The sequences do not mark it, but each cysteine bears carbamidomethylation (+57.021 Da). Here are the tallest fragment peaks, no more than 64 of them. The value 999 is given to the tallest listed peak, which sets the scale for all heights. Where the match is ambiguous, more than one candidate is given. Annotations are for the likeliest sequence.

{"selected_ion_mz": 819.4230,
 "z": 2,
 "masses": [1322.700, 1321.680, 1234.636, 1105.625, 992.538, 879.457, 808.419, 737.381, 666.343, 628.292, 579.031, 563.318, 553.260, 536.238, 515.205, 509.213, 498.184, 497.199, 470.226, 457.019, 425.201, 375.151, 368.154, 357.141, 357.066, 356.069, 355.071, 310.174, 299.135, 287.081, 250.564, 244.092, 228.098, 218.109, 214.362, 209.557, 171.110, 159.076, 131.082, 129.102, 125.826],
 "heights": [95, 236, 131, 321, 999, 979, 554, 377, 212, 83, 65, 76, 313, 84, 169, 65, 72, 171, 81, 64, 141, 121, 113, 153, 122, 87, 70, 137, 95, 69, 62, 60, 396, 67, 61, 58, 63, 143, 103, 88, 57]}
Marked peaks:
310.174	y2
425.201	y3
553.260	y4
666.343	y5
737.381	y6
808.419	y7
879.457	y8
992.538	y9
1105.625	y10
1321.680	y12
159.076	b2
129.102	y1-18
536.238	y4-17
228.098	b3-18
299.135	b4-18
515.205	b6-18
628.292	b7-18
131.082	a2
218.109	a3
244.092	int(QD)
375.151	int(SASE)
Matches:
#1 SASASEILAAAIQDYK (confidence 0.99)
PTMs: none; Elemental formula: C71H116N18O26; Mass error: +0.4 ppm; Share of listed intensity explained: 77%; Backbone bonds with an ion: 11 of 15; Termini: one end was not made by the enzyme; Stretches of unproven order: S1-A2, S3-A4, S5-E6, Y15-K16

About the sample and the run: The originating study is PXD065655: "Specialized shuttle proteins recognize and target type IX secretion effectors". This one is from Flavobacterium johnsoniae. Sample details: strain: CJ1827 (streptomycin-resistant derivative of ATCC 17061); material: cell lysate; medium: Casitone Yeast Extract (CYE); extract: anti-GFP co-immunoprecipitation after DSSO cross-linking. The digesting enzyme was trypsin. Mass spectrometer: Q Exactive Plus. Multiply charged fragments may be listed at their singly charged m/z, since the data were charge-deconvoluted.